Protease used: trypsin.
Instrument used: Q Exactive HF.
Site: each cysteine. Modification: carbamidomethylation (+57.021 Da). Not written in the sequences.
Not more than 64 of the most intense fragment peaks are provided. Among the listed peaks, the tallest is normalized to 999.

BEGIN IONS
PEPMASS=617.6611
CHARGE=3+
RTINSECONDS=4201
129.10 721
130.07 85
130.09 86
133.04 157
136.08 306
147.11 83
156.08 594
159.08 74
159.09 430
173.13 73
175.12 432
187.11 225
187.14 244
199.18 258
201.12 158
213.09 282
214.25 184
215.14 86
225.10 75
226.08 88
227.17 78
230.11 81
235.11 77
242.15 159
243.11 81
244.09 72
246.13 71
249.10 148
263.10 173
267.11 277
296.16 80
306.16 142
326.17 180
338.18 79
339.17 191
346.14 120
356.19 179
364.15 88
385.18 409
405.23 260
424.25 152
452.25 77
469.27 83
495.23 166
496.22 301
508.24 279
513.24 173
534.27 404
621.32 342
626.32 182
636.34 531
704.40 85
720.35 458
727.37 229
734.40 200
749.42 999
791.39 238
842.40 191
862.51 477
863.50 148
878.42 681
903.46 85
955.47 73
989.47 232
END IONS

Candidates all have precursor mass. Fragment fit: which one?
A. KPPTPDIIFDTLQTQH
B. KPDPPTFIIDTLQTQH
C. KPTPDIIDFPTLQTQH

Choice A (KPPTPDIIFDTLQTQH).

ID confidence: near certain, 99%
Peaks accounted for:
- y1, 156.08
- y2-17, 267.11
- internal PPT, 296.16
- internal PDI, 326.17
- internal FDT-18, 346.14
- internal FDT, 364.15
- y3, 385.18
- b4, 424.25
- y8(2+), 495.23
- y4-17, 496.22
- internal PPTPD, 508.24
- y4, 513.24
- internal PPTPDI, 621.32
- y5, 626.32
- b6, 636.34
- y6, 727.37
- b7, 749.42
- y7, 842.40
- b8, 862.51
- y8, 989.47